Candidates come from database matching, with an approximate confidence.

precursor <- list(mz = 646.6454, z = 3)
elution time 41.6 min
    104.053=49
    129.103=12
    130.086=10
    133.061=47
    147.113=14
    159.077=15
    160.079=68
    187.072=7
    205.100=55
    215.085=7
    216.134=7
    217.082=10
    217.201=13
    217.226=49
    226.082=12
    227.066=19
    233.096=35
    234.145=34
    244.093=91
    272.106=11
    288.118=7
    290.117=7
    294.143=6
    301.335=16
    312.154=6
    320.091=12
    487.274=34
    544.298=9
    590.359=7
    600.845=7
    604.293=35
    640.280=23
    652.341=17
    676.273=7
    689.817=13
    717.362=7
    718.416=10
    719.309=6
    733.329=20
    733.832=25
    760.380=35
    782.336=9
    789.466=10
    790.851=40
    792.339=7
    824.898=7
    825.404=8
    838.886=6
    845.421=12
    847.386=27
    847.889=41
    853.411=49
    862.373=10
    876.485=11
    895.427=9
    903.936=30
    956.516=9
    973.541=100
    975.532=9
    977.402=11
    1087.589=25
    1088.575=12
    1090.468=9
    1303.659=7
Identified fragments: y9+ 973.541; a2+ 205.100; immonium M 104.053; y16++ 853.411; b2+ 233.096; y14++ 760.380; y9++ 487.274; y2+ 234.145; y17++ 903.936; y10+ 1087.589; y12++ 652.341; int. TG 159.077; y1+ 147.113; y1-H2O+ 129.103; int. SEC 320.091; b3-H2O+ 272.106; y8+ 876.485; y6+ 718.416; y1-NH3+ 130.086; int. ES 217.082; y7+ 789.466; y17-NH3++ 895.427; y9-NH3+ 956.516; y10++ 544.298; y15++ 13C 825.404; int. TGE 288.118; b2-H2O+ 215.085; int. GE 187.072; b3+ 290.117; y12+ 1303.659; y11++ 600.845; y2-H2O+ 216.134; y5+ 590.359; y15++ 824.898
Proposed peptide: MTGESECLNPSAQSRISK [0.90]
Mods: none; Formula: C77H132N24O30S2; Precursor error: +8.3 ppm; Bonds covered: 14 of 17; Source protein: STE20-like serine/threonine-protein kinase (Slk, O54988)

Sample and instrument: Species sampled: Mus musculus. Sample conditions: strain: C57BL/10J; extract: SDS lysate, MED FASP LysC and trypsin digest. Proteins were digested with trypsin. Spectra were acquired by HCD fragmentation; the instrument was Q Exactive HF.